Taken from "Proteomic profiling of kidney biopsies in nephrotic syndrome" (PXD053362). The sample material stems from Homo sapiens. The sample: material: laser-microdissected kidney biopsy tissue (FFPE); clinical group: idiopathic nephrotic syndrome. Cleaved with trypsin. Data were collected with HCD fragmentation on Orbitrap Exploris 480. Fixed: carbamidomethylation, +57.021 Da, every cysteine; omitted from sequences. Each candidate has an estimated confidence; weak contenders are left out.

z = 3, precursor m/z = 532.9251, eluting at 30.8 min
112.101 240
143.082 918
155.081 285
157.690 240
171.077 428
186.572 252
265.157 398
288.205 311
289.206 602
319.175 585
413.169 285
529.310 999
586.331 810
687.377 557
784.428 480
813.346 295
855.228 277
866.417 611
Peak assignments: {"319.175": "y(3) +GSR", "529.310": "y(5) +PI", "265.157": "y(5)++", "586.331": "y(6) +G", "687.377": "y(7) +T", "784.428": "y(8) +P", "171.077": "b(2) +GP[Oxidation]", "813.346": "b(10)", "143.082": "a(2)", "155.081": "int(GP)", "413.169": "int(P[Oxidation]P[Oxidation]GE)"}
Top hit: GP[Oxidation]P[Oxidation]GESGAAGPTGPIGSR [outside chance, 30%]
Measured neutral mass: 1595.753 Da